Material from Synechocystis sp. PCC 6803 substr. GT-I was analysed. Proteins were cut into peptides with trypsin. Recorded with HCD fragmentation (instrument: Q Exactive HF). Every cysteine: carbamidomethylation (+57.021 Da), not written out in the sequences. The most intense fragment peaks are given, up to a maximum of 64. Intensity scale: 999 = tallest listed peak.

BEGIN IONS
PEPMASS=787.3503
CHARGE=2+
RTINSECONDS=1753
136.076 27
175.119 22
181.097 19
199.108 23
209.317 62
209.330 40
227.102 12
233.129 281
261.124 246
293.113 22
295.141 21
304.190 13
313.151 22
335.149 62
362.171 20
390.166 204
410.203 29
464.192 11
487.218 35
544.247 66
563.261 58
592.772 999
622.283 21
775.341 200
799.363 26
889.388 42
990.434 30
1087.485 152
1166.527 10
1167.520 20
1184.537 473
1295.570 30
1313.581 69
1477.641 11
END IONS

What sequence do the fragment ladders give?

Precursor: m/z 787.3503; charge: 2+; neutral mass: 1572.686 Da.

Starting from water plus a proton (19.018), the y series reads from the C-terminus:
y1 175.119: +156.101 = R
y2 335.149: +160.030 = C(+57.02)
y3 464.192: +129.043 = E
y4 563.261: +99.069 = V
y6 775.341: +212.080 = perhaps D + P (order unknown)
y7 889.388: +114.047 = N
y8 990.434: +101.046 = T
y9 1087.485: +97.051 = P
y10 1184.537: +97.052 = P
y11 1313.581: +129.044 = E
Gap from the last y ion to MH+: 260.11 = perhaps L/I + M(+15.99), or P + Y (order unknown)

b series, read from the N-terminus, starting from a proton (1.007):
b2 261.124: +260.117 = perhaps L/I + M(+15.99), or P + Y (order unknown)
b3 390.166: +129.042 = E
b4 487.218: +97.052 = P
b(n) 799.363: +312.145 = a gap of unknown composition

Putting the steps together: [260.117]EPPTN[212.080]VECR. This is not a full sequence.

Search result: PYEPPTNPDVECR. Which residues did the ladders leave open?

260.117 Da is PY, whose residues add up to 260.116.
212.080 Da is PD, whose residues add up to 212.080.
Its calculated mass is 1572.688 Da, and the precursor gives 1572.686.

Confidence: 99%
What each peak is: imm(Y) = 136.076, y(1) = 175.119, PT-H2O internal = 181.097, PT internal = 199.108, EP internal = 227.102, a(2) = 233.129, b(2) = 261.124, YE internal = 293.113, PTN-H2O internal = 295.141, PTN internal = 313.151, y(2) = 335.149, a(3) = 362.171, b(3) = 390.166, PPTN internal = 410.203, y(3) = 464.192, b(4) = 487.218, y(9)²⁺ = 544.247, y(4) = 563.261, y(10)²⁺ = 592.772, PPTNPD internal = 622.283, y(6) = 775.341, b(7) = 799.363, y(7) = 889.388, y(8) = 990.434, y(9) = 1087.485, y(10)-H2O = 1166.527, y(10)-NH3 = 1167.520, y(10) = 1184.537, y(11)-H2O = 1295.570, y(11) = 1313.581